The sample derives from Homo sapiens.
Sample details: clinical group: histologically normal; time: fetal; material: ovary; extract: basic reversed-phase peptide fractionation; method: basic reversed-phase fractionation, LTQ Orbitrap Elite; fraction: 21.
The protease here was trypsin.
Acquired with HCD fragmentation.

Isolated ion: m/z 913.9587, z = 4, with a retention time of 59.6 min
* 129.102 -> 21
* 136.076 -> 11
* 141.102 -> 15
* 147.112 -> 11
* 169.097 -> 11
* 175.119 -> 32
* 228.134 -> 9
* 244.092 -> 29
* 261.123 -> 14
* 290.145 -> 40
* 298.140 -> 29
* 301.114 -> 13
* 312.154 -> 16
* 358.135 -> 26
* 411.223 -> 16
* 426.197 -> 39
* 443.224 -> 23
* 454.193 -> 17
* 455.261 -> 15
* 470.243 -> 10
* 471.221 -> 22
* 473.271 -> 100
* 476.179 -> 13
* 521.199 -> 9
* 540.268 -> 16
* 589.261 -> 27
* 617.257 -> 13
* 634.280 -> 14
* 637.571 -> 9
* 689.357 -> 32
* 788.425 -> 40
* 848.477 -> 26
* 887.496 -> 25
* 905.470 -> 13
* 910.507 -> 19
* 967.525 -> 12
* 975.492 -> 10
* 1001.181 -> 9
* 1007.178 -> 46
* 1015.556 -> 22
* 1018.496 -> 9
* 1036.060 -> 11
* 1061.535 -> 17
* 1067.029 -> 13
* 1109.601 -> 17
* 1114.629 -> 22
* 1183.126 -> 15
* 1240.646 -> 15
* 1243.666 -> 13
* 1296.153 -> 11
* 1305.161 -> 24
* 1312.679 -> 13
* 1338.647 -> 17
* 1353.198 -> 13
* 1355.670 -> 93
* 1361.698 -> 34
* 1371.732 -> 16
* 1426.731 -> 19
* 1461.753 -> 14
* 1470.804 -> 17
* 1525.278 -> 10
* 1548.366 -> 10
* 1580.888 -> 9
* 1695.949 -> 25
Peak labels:
y26 3+ 1007.178
y7 788.425
y2 290.145
y23 2+ 1361.698
y1 175.119
y6 689.357
int PAE 298.140
b3 244.092
b4 358.135
y15 2+ 848.477
y15 1695.949
y8 887.496
y22 2+ 1305.161
a5 443.224
y10 1114.629
y9 1015.556
b5 471.221
y27 3+ 1061.535
b5-NH3 454.193
y19 2+ 1109.601
y13 1470.804
int PAEL 411.223
int PAELE 540.268
y12 1371.732
y20 2+ 1183.126
y21 2+ 1240.646
int PA-CO 141.102
b6 634.280
int YP 261.123
y25 2+ 1461.753
y11 1243.666
y23-NH3 2+ 1353.198
b6-NH3 617.257
int GEN 301.114
y17 2+ 967.525
int PA 169.097
y18 2+ 1036.060
y22-H2O 2+ 1296.153
Imm-Y 136.076
int NI 228.134
y14-H2O 1580.888
Putative IDs:
#1 GGENIYPAELEDFFHTHPKVQEVQVVGVKDDR | confident, 99%
Error: +2.7 ppm; Intensity explained: 62%; Bond coverage: 23 of 31; Protein match: Medium-chain acyl-CoA ligase ACSF2, mitochondrial (ACSF2, Q96CM8); Position in protein: 516-547; Species: Homo sapiens